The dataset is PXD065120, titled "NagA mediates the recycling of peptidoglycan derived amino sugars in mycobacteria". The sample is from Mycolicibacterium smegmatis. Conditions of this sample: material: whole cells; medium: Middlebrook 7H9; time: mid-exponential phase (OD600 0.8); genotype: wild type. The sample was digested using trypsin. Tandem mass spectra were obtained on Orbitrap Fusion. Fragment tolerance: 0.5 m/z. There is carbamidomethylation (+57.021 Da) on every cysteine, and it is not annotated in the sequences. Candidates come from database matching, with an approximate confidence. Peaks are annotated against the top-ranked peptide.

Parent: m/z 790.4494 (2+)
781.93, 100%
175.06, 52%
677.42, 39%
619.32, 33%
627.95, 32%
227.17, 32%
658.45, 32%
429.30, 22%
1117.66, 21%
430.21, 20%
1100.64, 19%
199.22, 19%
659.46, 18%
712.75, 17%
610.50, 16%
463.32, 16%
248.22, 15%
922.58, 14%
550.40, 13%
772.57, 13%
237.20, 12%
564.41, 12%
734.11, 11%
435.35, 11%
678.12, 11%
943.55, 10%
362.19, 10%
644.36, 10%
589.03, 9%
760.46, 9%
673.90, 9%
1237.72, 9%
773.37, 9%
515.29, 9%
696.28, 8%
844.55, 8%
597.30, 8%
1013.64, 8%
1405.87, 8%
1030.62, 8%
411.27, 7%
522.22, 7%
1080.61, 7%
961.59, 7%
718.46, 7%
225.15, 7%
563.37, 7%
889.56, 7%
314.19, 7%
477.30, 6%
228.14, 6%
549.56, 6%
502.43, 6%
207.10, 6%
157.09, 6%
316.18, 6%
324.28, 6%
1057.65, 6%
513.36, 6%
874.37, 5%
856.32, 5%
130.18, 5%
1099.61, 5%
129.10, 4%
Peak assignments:
y1 +R 175.06
y5 658.45
y7 +AD 844.55
y8 +V 943.55
y9 +S 1030.62
y10 +S 1117.66
y11++ +H 627.95
y12++ +V 677.42
y13++ +I 734.11
b2 +LI 227.17
b4 +VH 463.32
b5 +S 550.40
b9 922.58
b13 1405.87
y1-H2O 157.09
y2-NH3 314.19
y9-NH3 1013.64
y10-H2O 1099.61
y10-NH3 1100.64
y11-NH3 1237.72
b6-H2O 619.32
b7-H2O 718.46
a2 199.22
a4 435.35
a5 522.22
parent-H2O++ 781.93
Interpretation: LIVHSSVADEVVRR (secure)
Modified residues: none; Chemical formula: C68H118N22O21; Monoisotopic mass: 1578.8842 Da; Bonds covered: 9 of 13; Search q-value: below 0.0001; Protein match: aldehyde dehydrogenase (NAD(+)) (pcd, I7G4T8); Taxon: Mycolicibacterium smegmatis; Observed mass: 1578.884 Da; Order not fixed by the main ion series: A8-D9, E10-R13